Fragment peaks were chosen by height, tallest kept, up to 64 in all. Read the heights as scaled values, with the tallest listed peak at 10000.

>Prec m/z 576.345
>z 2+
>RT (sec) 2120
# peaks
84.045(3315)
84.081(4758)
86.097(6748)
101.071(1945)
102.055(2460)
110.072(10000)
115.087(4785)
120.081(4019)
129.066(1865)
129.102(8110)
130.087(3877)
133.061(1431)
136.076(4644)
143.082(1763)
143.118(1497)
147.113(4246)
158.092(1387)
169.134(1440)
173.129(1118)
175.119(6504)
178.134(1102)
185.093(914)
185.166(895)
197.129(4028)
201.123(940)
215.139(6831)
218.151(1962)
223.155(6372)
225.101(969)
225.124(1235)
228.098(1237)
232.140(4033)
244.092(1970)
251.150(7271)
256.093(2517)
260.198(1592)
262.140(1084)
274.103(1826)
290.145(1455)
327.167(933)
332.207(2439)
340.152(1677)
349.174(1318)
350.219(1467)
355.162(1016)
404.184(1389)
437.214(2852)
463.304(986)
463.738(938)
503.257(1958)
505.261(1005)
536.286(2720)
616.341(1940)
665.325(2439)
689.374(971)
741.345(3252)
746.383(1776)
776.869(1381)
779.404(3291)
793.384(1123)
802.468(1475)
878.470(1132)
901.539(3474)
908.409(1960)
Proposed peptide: HLVLLATGEAK
Reliability: 0.99
Molecular formula: C52H90N14O15 | Bonds covered: 6 of 10 | Species: Streptomyces peucetius
Peak assignments:
* 147.113 = y1
* 218.151 = y2
* 505.261 = y5
* 689.374 = y7
* 802.468 = y8
* 901.539 = y9
* 251.150 = b2
* 350.219 = b3
* 463.304 = b4
* 129.102 = y1-18
* 130.087 = y1-17
* 201.123 = y2-17
* 332.207 = b3-18
* 223.155 = a2
* 84.045 = imm E-18
* 84.081 = imm K-17
* 86.097 = imm L/I
* 102.055 = imm E
* 110.072 = imm H

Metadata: This one is from Streptomyces peucetius subsp. caesius. Proteolysis: trypsin. Spectra were recorded on Q Exactive HF using HCD fragmentation.